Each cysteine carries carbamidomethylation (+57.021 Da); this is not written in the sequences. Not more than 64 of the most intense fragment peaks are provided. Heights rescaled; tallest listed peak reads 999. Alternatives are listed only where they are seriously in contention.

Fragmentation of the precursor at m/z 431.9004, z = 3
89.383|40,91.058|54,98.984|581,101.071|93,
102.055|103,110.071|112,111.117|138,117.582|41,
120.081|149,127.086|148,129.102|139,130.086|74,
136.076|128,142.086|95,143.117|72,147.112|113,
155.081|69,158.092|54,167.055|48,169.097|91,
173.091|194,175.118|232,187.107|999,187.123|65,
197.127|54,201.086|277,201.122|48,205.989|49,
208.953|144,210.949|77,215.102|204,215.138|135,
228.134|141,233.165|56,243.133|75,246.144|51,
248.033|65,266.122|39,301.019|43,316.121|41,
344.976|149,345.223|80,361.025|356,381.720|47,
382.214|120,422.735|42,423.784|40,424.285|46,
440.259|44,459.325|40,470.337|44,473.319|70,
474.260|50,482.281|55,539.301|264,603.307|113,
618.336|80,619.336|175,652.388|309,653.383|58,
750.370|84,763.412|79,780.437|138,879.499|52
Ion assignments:
immonium Q: 101.07
immonium E: 102.06
immonium H: 110.07
y1-17: 158.09
y1: 175.12
a2: 187.11
b2: 215.10
internal GHA: 266.12
y3: 345.22
y7-17(2+): 382.21
y8(2+): 440.26
y4: 482.28
y5: 539.30
y6: 652.39
y7-17: 763.41
y7: 780.44
Candidate: DVAEVQIGHAVR
Posterior probability: 99%
Not ruled out: none in contention
Theoretical neutral mass: 1292.6837 Da
Precursor error: -3.3 ppm
Bond coverage: 8 of 11
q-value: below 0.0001
Source protein: Cation efflux system protein CzcA (czcA, A0A0K2GDU9)
Location: 267-278
Organism: Nitrospira moscoviensis
Order not fixed by the main ion series: D1-V2, A3-E4, A10-V11

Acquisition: The specimen is from Nitrospira moscoviensis. Recorded for this sample: run type: fraction series; strain: M-1; genome: NZ_CP011801.1; material: cells; medium: NOB mineral salts medium with nitrite; setting: membrane bioreactor, steady state; extract: soluble protein fraction, high pH reversed-phase fractionated; fraction: high pH fraction 8. Digested with trypsin. Which instrument? Q Exactive.